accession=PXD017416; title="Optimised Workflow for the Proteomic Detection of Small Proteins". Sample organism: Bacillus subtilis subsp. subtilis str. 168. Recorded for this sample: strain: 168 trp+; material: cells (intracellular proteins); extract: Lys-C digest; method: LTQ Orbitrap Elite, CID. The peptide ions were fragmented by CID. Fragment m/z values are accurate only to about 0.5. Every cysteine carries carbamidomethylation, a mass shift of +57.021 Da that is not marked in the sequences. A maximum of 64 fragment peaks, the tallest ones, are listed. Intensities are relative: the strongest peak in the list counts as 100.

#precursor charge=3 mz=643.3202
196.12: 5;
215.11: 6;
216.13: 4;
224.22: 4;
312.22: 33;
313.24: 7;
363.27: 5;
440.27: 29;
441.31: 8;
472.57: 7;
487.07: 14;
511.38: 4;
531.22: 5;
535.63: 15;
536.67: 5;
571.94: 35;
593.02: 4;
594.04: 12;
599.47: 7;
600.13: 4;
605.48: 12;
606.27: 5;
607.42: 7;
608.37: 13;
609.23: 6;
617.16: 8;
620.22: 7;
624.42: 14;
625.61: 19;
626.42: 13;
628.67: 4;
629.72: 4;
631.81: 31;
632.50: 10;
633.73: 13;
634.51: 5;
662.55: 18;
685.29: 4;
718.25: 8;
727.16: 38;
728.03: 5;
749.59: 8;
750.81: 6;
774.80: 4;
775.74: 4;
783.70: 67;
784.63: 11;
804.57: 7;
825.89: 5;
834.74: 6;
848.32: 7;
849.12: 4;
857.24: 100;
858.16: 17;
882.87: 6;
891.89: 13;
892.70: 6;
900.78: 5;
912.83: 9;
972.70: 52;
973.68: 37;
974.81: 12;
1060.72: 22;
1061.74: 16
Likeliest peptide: NTFIEHNEINRMPANK (secure)
Molecular formula: C82H130N26O26S | Calculated mass: 1926.9370 Da | Matched intensity: 35% | Cleavages seen: 7 of 15 | Organism: Bacillus subtilis | Precursor neutral mass: 1926.939 Da | Stretches of unproven order: N1-T2, N7-M12, P13-N15
What each peak is: 215.11 [y4^2+] | 363.27 [b3] | 571.94 [y14^3+] | 594.04 [y10^2+] | 605.48 [b5 or y15^3+] | 662.55 [y11^2+] | 727.16 [y12^2+] | 783.70 [y13^2+] | 857.24 [y14^2+] | 891.89 [b15^2+]